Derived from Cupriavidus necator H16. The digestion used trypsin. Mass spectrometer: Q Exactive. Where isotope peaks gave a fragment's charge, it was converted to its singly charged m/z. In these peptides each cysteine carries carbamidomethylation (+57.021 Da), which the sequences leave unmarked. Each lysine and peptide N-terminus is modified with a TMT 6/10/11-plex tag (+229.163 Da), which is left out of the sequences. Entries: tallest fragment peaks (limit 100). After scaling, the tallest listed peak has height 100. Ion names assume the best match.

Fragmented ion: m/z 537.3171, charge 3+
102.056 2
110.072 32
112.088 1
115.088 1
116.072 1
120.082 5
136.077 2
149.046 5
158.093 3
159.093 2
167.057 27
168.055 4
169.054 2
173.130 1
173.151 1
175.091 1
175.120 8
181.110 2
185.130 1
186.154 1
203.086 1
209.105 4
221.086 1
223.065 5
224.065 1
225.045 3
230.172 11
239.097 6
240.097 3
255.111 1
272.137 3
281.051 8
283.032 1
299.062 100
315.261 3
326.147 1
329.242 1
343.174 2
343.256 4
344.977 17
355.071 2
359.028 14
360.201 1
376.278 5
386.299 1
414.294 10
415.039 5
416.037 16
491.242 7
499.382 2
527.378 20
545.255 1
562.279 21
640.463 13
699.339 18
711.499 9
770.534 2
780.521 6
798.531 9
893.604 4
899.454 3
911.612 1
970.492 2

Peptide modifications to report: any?
Modifications to report: none.

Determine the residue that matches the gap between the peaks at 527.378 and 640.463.
Between the peaks lies a gap of 113.085, matching leucine or isoleucine (L/I), for which the residue mass is 113.084.

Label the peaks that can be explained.
Imm-H 110.072, Imm-R-NH3 112.088, y1-NH3+ 158.093, internal-AM-CO 175.091, y1+ 175.120, internal-HA-CO 181.110, internal-AL 185.130, internal-AM 203.086, internal-HA 209.105, tag ion 230.172, y2-NH3+ 272.137, a1+ 315.261, y3-NH3+ 343.174, b1+ 343.256, y3+ 360.201, a2+ 386.299, b2+ 414.294, y4+ 491.242, a3+ 499.382, b3+ 527.378, y5-NH3+ 545.255, y5+ 562.279, b4+ 640.463, y6+ 699.339, b5+ 711.499, a6+ 770.534, b6-H2O+ 780.521, b6+ 798.531, b7-H2O+ 893.604, y8+ 899.454, b7+ 911.612, y9+ 970.492

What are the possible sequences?
LALLASLHAMANR 0.99

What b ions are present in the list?
b1, b2, b3, b4, b5, b6 and b7.

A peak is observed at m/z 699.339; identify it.
Identity of m/z 699.339: y6+ - the last 6 residues (HAMANR), charge 1+.

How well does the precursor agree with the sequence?
Theoretical m/z = 537.3185, thus error = -2.6 ppm.

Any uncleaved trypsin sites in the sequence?
Missed sites: 0.